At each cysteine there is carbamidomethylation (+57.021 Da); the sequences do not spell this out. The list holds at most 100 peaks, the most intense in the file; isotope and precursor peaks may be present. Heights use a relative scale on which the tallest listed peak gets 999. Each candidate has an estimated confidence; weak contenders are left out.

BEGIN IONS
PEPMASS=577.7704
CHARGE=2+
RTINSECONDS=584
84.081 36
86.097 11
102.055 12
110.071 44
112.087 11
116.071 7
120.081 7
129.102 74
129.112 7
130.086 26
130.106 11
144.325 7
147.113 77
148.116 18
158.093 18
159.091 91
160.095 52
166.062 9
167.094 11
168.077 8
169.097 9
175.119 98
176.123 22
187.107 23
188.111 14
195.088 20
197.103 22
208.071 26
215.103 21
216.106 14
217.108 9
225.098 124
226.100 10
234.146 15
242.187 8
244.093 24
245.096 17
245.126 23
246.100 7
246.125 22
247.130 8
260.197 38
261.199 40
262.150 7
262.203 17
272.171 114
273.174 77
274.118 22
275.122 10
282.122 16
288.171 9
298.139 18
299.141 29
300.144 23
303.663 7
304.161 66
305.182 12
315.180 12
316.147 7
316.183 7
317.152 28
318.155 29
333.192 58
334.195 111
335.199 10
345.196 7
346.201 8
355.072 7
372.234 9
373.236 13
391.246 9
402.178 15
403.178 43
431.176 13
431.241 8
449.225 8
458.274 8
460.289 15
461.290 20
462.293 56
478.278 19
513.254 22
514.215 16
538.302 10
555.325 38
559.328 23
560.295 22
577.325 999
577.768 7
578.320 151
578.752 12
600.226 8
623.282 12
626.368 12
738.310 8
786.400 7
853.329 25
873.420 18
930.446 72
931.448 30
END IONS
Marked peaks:
| m/z | ion |
|---|---|
| 175.119 | y1 +R |
| 262.150 | y2 +S |
| 458.274 | y4 +PV |
| 555.325 | y5 +P |
| 626.368 | y6 +A |
| 786.400 | y7 +C |
| 873.420 | y8 +S |
| 930.446 | y9 +G |
| 225.098 | b2 +SH |
| 282.122 | b3 +G |
| 600.226 | b6 +SCA |
| 158.093 | y1-NH3 |
| 245.126 | y2-NH3 |
| 538.302 | y5-NH3 |
| 197.103 | a2 |
| 110.071 | Imm-H |
| 112.087 | Imm-R-NH3 |
| 129.112 | Imm-R |
| 176.123 | y1 isotope |
| 226.100 | b2 isotope |
| 931.448 | y9 isotope |
Match: SHGSCAPPVSR
Assignment confidence: confident, 99%
Alternatives: none close
Formula: C46H75N17O16S | Calculated monoisotopic mass: 1153.5298 Da | Mass error: -3.1 ppm | Explained intensity: 17% | Backbone bonds with an ion: 8 of 10 | Source protein: Mitochondrial cardiolipin hydrolase (PLD6, Q8N2A8) | Position in protein: 222-232

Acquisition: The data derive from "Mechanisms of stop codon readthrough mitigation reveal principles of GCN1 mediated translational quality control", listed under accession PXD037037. Organisms in this study: Caenorhabditis elegans and Homo sapiens. Digestion of the proteins employed trypsin. Acquisition details: instrument Q Exactive HF, fragmentation HCD.